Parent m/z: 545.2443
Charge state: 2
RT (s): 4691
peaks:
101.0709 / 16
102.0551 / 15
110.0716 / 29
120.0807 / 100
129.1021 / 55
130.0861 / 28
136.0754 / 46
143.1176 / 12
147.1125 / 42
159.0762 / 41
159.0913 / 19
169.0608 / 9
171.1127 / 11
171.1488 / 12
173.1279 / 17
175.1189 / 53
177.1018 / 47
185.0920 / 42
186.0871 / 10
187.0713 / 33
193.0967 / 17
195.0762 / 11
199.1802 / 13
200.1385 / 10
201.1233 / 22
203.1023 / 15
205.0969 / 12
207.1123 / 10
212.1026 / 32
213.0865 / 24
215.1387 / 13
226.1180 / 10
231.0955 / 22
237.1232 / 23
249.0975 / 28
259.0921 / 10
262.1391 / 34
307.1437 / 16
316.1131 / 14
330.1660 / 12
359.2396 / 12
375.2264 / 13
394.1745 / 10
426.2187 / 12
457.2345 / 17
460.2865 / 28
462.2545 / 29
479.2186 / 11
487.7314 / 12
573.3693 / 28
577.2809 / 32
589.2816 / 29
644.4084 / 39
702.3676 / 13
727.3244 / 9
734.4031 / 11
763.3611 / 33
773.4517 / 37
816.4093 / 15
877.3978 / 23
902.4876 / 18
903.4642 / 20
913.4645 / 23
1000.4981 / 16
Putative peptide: DPNWDSLDK
Estimated confidence: confident, 99%
Modified residues: none | Monoisotopic mass: 1088.4775 Da | Precursor error: -3.1 ppm | Intensity explained: 28% | Backbone bonds with an ion: 8 of 8 | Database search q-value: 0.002 | Observed mass: 1088.474 Da | Cleavage: one end was not made by the enzyme | Order not fixed by the main ion series: none
Peaks accounted for: y1 at 147.1125; y2 at 262.1391; y3 at 375.2264; y4 at 462.2545; y5 at 577.2809; y6 at 763.3611; y7 at 877.3978; y8++ at 487.7314; b2 at 213.0865; y1-H2O at 129.1021; y1-NH3 at 130.0861; y8-NH3++ at 479.2186; b2-H2O at 195.0762; a2 at 185.0920; imm W at 159.0913

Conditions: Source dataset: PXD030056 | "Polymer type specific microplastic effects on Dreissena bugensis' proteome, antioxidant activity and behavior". Material from Dreissena rostriformis bugensis was analysed. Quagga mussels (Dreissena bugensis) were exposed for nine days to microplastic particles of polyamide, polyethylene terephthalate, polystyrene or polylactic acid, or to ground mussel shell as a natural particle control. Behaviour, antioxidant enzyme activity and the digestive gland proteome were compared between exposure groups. The sample: material: digestive gland. Digestion protease: trypsin. The mass spectrometer used for acquisition was Q Exactive HF-X.